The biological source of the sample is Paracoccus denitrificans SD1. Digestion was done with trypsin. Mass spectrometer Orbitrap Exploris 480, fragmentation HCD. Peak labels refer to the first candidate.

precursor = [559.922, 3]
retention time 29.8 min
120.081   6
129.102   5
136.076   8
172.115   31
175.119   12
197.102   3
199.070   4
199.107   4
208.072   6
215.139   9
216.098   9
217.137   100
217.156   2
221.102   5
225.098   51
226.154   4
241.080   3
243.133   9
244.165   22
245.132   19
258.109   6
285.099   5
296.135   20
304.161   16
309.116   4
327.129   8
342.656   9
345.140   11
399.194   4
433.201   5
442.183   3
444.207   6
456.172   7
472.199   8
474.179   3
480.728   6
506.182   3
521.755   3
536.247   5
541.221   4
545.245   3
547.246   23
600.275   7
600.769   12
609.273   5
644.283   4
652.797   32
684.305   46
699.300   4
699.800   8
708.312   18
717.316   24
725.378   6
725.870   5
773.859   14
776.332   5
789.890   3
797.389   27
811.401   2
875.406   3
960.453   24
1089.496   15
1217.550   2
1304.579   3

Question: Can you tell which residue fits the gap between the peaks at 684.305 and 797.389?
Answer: For a gap of 113.084, the match is leucine or isoleucine (L/I), with residue mass 113.084.

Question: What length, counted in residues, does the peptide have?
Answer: A total of 13 residues.

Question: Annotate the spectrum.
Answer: a2 = 217.137; y5 = 684.305; y10^2 = 652.797; y6 = 797.389; y11^2 = 717.316; y7 = 960.453; y4 = 547.246; b2 = 245.132; y11-H2O^2 = 708.312; y2 = 304.161; y8 = 1089.496; y12^2 = 773.859; y1 = 175.119; y9-NH3^2 = 600.769; internal ESQ = 345.140; internal LE = 243.133; internal SQ = 216.098; y5^2 = 342.656; internal LE-CO = 215.139; internal ESQ-H2O = 327.129; Y immonium = 136.076; y9-H2O^2 = 600.275; y7^2 = 480.728; internal QE = 258.109; y9^2 = 609.273; y3 = 433.201; y8-H2O^2 = 536.247; y6^2 = 399.194; y10-NH3^2 = 644.283; y10 = 1304.579; y8^2 = 545.245; internal ESQE = 474.179; y9 = 1217.550

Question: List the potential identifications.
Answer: MLESQEYLHNEER
Confidence: almost certain

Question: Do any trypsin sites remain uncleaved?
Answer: The peptide contains none.

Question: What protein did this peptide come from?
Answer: Lipopolysaccharide biosynthesis (Pden_0846, A1B0B4), residues 156 to 168.

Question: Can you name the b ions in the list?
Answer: b2.

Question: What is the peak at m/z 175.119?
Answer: That peak, m/z 175.119, is y1: the last residue (R), charge 1+.